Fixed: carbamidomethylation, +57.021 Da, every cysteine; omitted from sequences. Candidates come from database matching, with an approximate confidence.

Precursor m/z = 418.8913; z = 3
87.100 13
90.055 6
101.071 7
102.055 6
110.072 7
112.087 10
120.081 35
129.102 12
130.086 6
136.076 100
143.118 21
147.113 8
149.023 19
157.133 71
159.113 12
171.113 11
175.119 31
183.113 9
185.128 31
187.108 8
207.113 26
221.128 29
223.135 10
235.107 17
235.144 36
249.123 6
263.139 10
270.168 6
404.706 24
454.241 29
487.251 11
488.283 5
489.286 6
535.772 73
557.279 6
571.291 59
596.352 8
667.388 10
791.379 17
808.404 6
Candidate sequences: {"LAYVSFENRR": "99%"}
Monoisotopic mass: 1253.6517 Da | Error: +0.3 ppm | Matched intensity: 76% | Bonds covered: 6 of 9 | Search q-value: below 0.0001 | Protein match: Tol-Pal system protein TolB (tolB, B6EGK3) | Position in protein: 234-243 | Species: Aliivibrio salmonicida | Observed mass: 1253.652 Da
Ion assignments:
87.100 13 "unassigned"
90.055 6 "unassigned"
101.071 7 "unassigned"
102.055 6 "imm E"
110.072 7 "unassigned"
112.087 10 "imm R-NH3"
120.081 35 "imm F"
129.102 12 "unassigned"
130.086 6 "unassigned"
136.076 100 "imm Y"
143.118 21 "unassigned"
147.113 8 "unassigned"
149.023 19 "unassigned"
157.133 71 "a2+"
159.113 12 "internal-VS-CO"
171.113 11 "unassigned"
175.119 31 "y1+"
183.113 9 "unassigned"
185.128 31 "b2+"
187.108 8 "internal-VS"
207.113 26 "internal-AY-CO"
221.128 29 "unassigned"
223.135 10 "y3++"
235.107 17 "internal-AY"
235.144 36 "internal-YV-CO"
249.123 6 "unassigned"
263.139 10 "internal-YV"
270.168 6 "unassigned"
404.706 24 "y6++"
454.241 29 "y7++"
487.251 11 "unassigned"
488.283 5 "unassigned"
489.286 6 "unassigned"
535.772 73 "y8++"
557.279 6 "y4-NH3+"
571.291 59 "y9++"
596.352 8 "unassigned"
667.388 10 "unassigned"
791.379 17 "y6-NH3+"
808.404 6 "y6+"

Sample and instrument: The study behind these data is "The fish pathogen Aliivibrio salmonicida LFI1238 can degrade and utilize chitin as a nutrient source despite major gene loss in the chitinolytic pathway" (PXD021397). Sampled organism(s): Aliivibrio salmonicida LFI1238. The study tests whether the fish pathogen Aliivibrio salmonicida LFI1238 can degrade and use chitin despite gene decay in its chitinolytic pathway. Proteomics was done on cultures grown on beta-chitin as the sole carbon source, split into supernatant, cell pellet and substrate-bound fractions, to detect the chitinase and lytic polysaccharide monooxygenases. Experimental condition: strain: LFI1238; medium: minimal medium with 1% beta-chitin as sole carbon source; time: mid-exponential phase. The peptides come from proteins digested with trypsin. Instrument: Q Exactive (fragmentation by HCD).